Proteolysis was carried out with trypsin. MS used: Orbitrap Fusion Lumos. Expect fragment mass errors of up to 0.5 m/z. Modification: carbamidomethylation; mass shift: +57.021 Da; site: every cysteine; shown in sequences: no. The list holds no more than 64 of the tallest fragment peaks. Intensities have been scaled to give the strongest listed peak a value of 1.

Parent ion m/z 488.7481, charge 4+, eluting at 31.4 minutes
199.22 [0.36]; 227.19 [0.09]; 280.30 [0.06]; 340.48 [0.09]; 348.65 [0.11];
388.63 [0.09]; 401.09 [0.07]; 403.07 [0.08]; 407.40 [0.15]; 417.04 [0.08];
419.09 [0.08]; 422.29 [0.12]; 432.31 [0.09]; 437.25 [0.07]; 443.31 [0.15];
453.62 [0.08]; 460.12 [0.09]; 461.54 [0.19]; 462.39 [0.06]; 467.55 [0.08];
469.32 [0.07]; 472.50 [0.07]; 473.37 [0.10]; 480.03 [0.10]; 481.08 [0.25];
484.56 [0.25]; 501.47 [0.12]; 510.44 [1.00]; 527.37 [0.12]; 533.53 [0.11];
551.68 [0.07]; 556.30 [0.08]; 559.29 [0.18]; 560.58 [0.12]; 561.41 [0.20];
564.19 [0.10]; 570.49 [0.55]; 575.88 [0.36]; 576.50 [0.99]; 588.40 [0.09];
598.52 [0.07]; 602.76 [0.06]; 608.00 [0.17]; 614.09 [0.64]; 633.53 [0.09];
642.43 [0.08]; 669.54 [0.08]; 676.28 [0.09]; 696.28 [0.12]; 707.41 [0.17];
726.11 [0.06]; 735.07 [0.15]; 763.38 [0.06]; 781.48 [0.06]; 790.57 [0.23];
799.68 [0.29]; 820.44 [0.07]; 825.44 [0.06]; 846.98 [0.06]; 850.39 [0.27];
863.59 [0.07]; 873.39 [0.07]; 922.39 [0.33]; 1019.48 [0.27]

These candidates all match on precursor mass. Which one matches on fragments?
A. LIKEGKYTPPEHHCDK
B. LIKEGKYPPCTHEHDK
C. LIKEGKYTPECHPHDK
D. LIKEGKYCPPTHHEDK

Option A, LIKEGKYTPPEHHCDK. The counts of b and y ions that match are 27 for A, 14 for B, 21 for C and 17 for D.

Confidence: very strong
Interpreted peaks: [(422.29, "y3"), (559.29, "y4"), (280.30, "y4^2"), (696.28, "y5"), (348.65, "y5^2"), (825.44, "y6"), (922.39, "y7"), (1019.48, "y8"), (510.44, "y8^2"), (642.43, "y10^2"), (735.07, "y12^2"), (799.68, "y13^2"), (533.53, "y13^3"), (863.59, "y14^2"), (614.09, "y15^3"), (227.19, "b2"), (669.54, "b6"), (417.04, "b7^2"), (467.55, "b8^2"), (790.57, "y13-H2O^2"), (199.22, "a2")]